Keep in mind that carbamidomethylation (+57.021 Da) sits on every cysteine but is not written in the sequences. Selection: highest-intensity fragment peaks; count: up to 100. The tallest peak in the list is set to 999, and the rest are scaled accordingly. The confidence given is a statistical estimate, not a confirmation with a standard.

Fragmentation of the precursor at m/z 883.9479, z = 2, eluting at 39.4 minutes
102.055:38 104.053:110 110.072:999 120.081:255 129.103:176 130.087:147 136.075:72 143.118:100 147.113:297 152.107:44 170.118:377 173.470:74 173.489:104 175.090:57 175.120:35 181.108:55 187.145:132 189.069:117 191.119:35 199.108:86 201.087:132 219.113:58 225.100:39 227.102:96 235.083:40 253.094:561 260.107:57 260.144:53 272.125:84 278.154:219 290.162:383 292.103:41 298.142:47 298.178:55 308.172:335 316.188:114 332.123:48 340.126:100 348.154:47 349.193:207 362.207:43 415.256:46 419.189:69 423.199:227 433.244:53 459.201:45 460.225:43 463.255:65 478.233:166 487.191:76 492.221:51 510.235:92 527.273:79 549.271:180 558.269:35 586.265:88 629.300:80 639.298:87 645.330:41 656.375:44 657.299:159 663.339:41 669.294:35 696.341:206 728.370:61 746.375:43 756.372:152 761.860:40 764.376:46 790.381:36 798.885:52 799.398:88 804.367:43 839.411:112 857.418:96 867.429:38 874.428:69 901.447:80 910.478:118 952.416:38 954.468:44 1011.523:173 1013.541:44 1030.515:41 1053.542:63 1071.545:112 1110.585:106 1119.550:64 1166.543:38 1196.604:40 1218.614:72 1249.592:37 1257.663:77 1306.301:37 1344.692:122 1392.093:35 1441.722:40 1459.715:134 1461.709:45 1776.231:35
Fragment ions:
147.11: y_1
278.15: y_2
349.19: y_3
478.23: y_4
549.27: y_5
696.34: y_6
910.48: y_7
1011.52: y_8
1110.59: y_9
1257.66: y_10
1344.69: y_11
1459.72: y_12
798.89: y_13²⁺
308.17: b_3
423.20: b_4
510.24: b_5
657.30: b_6
756.37: b_7
857.42: b_8
1071.55: b_9
1218.61: b_10
645.33: b_11²⁺
129.10: y_1-H2O
130.09: y_1-NH3
260.14: y_2-H2O
460.23: y_4-H2O
1441.72: y_12-H2O
790.38: y_13-NH3²⁺
290.16: b_3-H2O
492.22: b_5-H2O
639.30: b_6-H2O
839.41: b_8-H2O
1053.54: b_9-H2O
527.27: b_9-H2O²⁺
143.12: a_2
728.37: a_7
191.12: int. FA-CO
201.09: int. AE
219.11: int. FA
225.10: int. HD-CO
253.09: int. HD
272.13: int. AEA
298.18: int. TK[hydroxyisobutyryl]-H2O
316.19: int. TK[hydroxyisobutyryl]
340.13: int. HDS
348.15: int. FAE
362.21: int. K[hydroxyisobutyryl]F
415.26: int. VTK[hydroxyisobutyryl]
433.24: int. K[hydroxyisobutyryl]FA
463.26: int. TK[hydroxyisobutyryl]F
102.06: E immonium
104.05: M immonium
110.07: H immonium
120.08: F immonium
Candidate: GIHDSFVTK[hydroxyisobutyryl]FAEAMK (prob. 0.90)
PTMs: hydroxyisobutyrylation on K9; Chemical formula: C80H123N19O24S; Calculated mass: 1765.8709 Da; Mass error: +5.8 ppm; Share of listed intensity explained: 72%; Cleavages seen: 13 of 14; Protein's organism: Mus musculus

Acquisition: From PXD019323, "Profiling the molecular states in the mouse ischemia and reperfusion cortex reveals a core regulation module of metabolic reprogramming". The sample was prepared from Mus musculus. Enzymatic digestion was performed using trypsin. Peptides were fragmented with HCD and the spectra were recorded on Q Exactive Plus.